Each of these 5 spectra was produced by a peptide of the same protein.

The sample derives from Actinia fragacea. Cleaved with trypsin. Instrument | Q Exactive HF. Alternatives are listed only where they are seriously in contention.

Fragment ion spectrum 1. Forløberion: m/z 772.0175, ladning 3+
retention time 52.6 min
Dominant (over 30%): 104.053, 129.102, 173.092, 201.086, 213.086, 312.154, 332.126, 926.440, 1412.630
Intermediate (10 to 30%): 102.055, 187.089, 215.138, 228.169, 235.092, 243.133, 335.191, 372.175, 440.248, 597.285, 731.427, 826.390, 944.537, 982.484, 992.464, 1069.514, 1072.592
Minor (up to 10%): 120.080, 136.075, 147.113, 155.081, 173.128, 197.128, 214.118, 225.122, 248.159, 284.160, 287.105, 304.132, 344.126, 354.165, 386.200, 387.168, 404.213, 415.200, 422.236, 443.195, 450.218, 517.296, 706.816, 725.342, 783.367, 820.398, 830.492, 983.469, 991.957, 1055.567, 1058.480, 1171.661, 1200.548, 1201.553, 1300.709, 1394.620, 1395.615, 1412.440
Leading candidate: AEMMPDVKPDMSGVTQFDSTK, probability 99%
Assignments:
  147.113 y1
  248.159 y2
  335.191 y3
  450.218 y4
  597.285 y5
  725.342 y6
  826.390 y7
  982.484 y9
  1069.514 y10
  1200.548 y11
  1412.630 y13
  706.816 y13 2+
  820.398 y15 2+
  926.440 y17 2+
  991.957 y18 2+
  201.086 b2
  332.126 b3
  129.102 y1-H2O
  1394.620 y13-H2O
  1395.615 y13-NH3
  443.195 b8-NH3 2+
  173.092 a2
  304.132 a3
  213.086 internal PD
  228.169 internal VK
  312.154 internal PDV
  344.126 internal MPD
  386.200 internal GVTQ
  440.248 internal PDVK
  102.055 imm(E)
  104.053 imm(M)
  120.080 imm(F)
  992.464 y18 2+ isotope
  1201.553 y11 isotope

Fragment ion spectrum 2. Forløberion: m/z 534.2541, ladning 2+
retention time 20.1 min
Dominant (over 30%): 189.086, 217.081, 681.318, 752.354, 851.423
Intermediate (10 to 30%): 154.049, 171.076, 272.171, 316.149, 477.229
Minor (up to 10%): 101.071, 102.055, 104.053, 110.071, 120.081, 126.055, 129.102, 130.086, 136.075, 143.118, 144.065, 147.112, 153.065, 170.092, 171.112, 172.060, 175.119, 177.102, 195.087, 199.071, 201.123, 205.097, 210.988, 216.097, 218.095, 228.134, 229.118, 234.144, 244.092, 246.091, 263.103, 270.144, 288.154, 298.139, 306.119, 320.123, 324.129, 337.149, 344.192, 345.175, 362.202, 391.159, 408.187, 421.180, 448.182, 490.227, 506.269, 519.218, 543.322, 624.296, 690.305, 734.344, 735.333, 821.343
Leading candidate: SEVAGFDQSK, probability 99%
Assignments:
  147.112 y1
  234.144 y2
  362.202 y3
  477.229 y4
  624.296 y5
  681.318 y6
  752.354 y7
  851.423 y8
  217.081 b2
  316.149 b3
  129.102 y1-H2O
  130.086 y1-NH3
  344.192 y3-H2O
  345.175 y3-NH3
  734.344 y7-H2O
  735.333 y7-NH3
  199.071 b2-H2O
  298.139 b3-H2O
  189.086 a2
  288.154 a3
  143.118 internal VA-CO
  171.112 internal VA
  177.102 internal GF-CO
  201.123 internal EV-CO
  205.097 internal GF
  216.097 internal QS
  228.134 internal VAG
  229.118 internal EV
  244.092 internal DQ
  263.103 internal FD
  320.123 internal GFD
  391.159 internal FDQ
  448.182 internal GFDQ
  101.071 imm(Q)
  102.055 imm(E)
  120.081 imm(F)

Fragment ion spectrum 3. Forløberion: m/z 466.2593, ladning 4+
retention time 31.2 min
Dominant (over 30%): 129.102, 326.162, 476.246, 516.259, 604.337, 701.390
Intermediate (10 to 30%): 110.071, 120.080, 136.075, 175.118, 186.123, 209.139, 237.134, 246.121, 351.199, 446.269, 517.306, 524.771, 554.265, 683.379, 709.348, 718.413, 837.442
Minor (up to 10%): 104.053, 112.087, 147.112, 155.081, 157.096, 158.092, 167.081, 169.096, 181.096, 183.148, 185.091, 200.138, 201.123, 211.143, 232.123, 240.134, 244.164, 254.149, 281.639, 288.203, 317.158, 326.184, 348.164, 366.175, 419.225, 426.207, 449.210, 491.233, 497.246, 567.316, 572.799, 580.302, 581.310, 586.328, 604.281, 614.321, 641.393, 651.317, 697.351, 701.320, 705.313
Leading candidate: HVETLEKNPLPSAGTLR, probability 99%
Assignments:
  175.118 y1
  288.203 y2
  446.269 y4
  517.306 y5
  604.337 y6
  701.390 y7
  351.199 y7 2+
  237.134 b2
  366.175 b3
  580.302 b5
  709.348 b6
  837.442 b7
  419.225 b7 2+
  476.246 b8 2+
  524.771 b9 2+
  581.310 b10 2+
  158.092 y1-NH3
  186.123 y3-H2O 2+
  586.328 y6-H2O
  683.379 y7-H2O
  348.164 b3-H2O
  449.210 b4-H2O
  516.259 b9-NH3 2+
  572.799 b10-NH3 2+
  209.139 a2
  157.096 internal PS-CO
  167.081 internal PS-H2O
  183.148 internal PL-CO
  185.091 internal PS
  211.143 internal PL
  110.071 imm(H)
  112.087 imm(R-NH3)

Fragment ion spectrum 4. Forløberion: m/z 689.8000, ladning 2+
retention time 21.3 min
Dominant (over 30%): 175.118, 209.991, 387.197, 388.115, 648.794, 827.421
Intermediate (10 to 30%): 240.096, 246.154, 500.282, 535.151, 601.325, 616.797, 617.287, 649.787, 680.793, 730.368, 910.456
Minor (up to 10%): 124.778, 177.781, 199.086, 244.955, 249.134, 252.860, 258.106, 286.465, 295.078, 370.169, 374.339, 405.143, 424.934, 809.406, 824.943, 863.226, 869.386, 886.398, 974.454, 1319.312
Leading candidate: QEM[Oxidation]M[Oxidation]PETLPDR, probability 99%
Assignments:
  175.118 y1
  387.197 y3
  500.282 y4
  601.325 y5
  730.368 y6
  827.421 y7
  974.454 y8
  258.106 b2
  405.143 b3
  370.169 y3-NH3
  809.406 y7-H2O
  910.456 y8-CH4SO
  240.096 b2-H2O
  388.115 b3-NH3
  535.151 b4-NH3
  680.793 precursor-H2O 2+
  295.078 internal M[Oxidation]M[Oxidation]

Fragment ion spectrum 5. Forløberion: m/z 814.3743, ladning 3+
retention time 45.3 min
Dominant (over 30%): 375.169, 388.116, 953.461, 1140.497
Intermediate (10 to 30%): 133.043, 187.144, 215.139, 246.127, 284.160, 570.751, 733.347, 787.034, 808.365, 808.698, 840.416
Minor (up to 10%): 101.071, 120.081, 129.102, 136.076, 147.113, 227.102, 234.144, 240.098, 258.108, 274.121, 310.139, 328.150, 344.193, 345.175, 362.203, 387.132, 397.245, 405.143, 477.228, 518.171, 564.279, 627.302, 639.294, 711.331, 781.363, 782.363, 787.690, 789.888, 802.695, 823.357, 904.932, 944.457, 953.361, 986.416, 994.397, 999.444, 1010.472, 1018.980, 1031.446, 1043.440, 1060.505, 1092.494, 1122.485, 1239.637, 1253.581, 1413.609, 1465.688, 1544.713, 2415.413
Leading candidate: QEM[Oxidation]MPETLPDRSEVASFDQSK, probability 99%
Assignments:
  147.113 y1
  234.144 y2
  362.203 y3
  477.228 y4
  711.331 y6
  782.363 y7
  1010.472 y9
  627.302 y11 2+
  1465.688 y13
  733.347 y13 2+
  789.888 y14 2+
  840.416 y15 2+
  904.932 y16 2+
  953.461 y17 2+
  1018.980 y18 2+
  1092.494 y19 2+
  258.108 b2
  405.143 b3
  129.102 y1-H2O
  344.193 y3-H2O
  345.175 y3-NH3
  944.457 y17-H2O 2+
  1060.505 y19-CH4SO 2+
  240.098 b2-H2O
  387.132 b3-H2O
  388.116 b3-NH3
  518.171 b4-H2O
  1413.609 b12-H2O
  1031.446 b18-H2O 2+
  101.071 a1
  808.365 precursor-H2O 3+
  808.698 precursor-NH3 3+
  187.144 internal TL-CO
  215.139 internal TL
  227.102 internal PE
  310.139 internal PET-H2O
  328.150 internal PET
  120.081 imm(F)

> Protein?
Microtubule-associated protein futsch-like (LOC116298974, A0A6P8ICI1, Actinia tenebrosa).

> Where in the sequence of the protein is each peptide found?
AEMMPDVKPDMSGVTQFDSTK (115-135), SEVAGFDQSK (202-211), HVETLEKNPLPSAGTLR (250-266), QEMMPETLPDR (267-277), QEMMPETLPDRSEVASFDQSK (267-287).

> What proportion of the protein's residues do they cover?
Sequence coverage: 69/348 residues, 20%.